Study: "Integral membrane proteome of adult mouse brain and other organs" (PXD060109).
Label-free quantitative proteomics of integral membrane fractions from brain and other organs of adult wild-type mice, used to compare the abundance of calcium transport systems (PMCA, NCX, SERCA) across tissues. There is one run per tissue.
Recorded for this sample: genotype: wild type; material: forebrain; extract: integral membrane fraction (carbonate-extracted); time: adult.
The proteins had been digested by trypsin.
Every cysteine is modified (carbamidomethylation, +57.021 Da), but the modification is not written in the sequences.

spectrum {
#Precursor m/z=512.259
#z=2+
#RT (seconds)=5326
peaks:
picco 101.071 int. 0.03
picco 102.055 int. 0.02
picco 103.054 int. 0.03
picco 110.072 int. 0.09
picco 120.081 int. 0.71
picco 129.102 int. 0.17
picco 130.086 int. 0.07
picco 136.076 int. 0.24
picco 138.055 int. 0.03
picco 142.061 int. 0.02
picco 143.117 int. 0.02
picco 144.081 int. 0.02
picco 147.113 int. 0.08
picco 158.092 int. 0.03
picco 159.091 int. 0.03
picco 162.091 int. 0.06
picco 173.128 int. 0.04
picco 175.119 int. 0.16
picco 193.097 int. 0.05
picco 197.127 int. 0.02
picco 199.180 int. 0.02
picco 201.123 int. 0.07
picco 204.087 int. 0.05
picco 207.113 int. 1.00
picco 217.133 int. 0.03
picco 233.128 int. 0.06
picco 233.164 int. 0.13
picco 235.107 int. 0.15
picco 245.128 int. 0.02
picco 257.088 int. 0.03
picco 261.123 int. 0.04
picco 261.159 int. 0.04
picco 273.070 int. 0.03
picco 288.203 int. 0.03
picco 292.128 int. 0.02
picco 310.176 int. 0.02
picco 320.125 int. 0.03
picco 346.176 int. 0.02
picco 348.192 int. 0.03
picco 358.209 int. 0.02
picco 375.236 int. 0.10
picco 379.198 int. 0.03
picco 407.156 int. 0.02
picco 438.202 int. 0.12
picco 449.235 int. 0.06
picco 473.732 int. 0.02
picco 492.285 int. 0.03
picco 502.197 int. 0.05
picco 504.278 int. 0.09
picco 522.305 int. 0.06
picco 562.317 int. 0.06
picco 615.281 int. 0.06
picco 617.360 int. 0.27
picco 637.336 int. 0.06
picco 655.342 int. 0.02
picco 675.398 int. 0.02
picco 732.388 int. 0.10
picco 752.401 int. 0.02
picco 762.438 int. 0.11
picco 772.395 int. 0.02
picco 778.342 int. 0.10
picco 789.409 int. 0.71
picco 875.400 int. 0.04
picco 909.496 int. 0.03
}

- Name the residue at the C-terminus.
  Arginine, R.

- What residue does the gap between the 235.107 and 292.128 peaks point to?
  The spacing of 57.021 matches glycine (G), whose residue mass is 57.021.

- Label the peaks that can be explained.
  175.119 y1 +R, 288.203 y2 +L, 375.236 y3 +S, 504.278 y4 +E, 617.360 y5 +L, 732.388 y6 +D, 789.409 y7 +G, 235.107 b2 +SF, 292.128 b3 +G, 407.156 b4 +D, 158.092 y1-NH3, 358.209 y3-NH3, 207.113 a2, 173.128 internal SL-CO, 201.123 internal SL, 320.125 internal FGD, 102.055 imm E, 120.081 imm F

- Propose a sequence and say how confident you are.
  SFGDLESLR (almost certain, 99%)

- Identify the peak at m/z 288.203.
  The identity of the m/z 288.203 peak is y2: the last 2 residues (LR), charge 1+.

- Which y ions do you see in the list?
  y1, y2, y3, y4, y5, y6 and y7.

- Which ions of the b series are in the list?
  b2, b3 and b4.